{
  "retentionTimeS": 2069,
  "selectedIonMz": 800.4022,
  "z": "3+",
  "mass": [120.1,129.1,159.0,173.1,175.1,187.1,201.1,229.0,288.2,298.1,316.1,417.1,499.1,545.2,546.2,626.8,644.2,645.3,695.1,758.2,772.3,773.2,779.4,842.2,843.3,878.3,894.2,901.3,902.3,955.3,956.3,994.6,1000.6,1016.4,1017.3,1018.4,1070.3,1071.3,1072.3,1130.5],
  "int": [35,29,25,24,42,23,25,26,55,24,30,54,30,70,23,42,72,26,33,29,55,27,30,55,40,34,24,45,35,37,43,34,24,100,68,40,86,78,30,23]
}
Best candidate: (ac)-MTSHPVFIDLSLDEQVQELR
Assignment confidence: 99%
Modifications: acetylation on the N-terminus
Mass error: +0.4 ppm
Matched intensity: 63%
Bonds covered: 13 of 19
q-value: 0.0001
Taxon: Drosophila melanogaster
Stretches of unproven order: M1-H4, P5-V6, L10-L12
Peak identities: y8+ = 1016.4; b9+ = 1070.3; y5+ = 644.2; y4+ = 545.2; y8+ isotope = 1017.3; b7+ = 842.2; y6+ = 772.3; y2+ = 288.2; y3+ = 417.1; y7+ = 901.3; y1+ = 175.1; b11-H2O++ = 626.8; b8+ = 955.3; imm. F = 120.1; b15++ = 878.3; b6+ = 695.1; y13++ = 779.4; b4+ = 499.1; y6+ isotope = 773.2; y5+ isotope = 645.3; y4+ isotope = 546.2

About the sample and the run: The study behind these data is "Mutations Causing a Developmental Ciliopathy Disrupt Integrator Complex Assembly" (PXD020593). Species in the dataset: Drosophila melanogaster and Homo sapiens. Sample conditions: strain: S2. Protease for the digest: trypsin. Instrument for these spectra: Orbitrap Fusion. Fragments were measured at unit resolution, so match them within 0.5 m/z.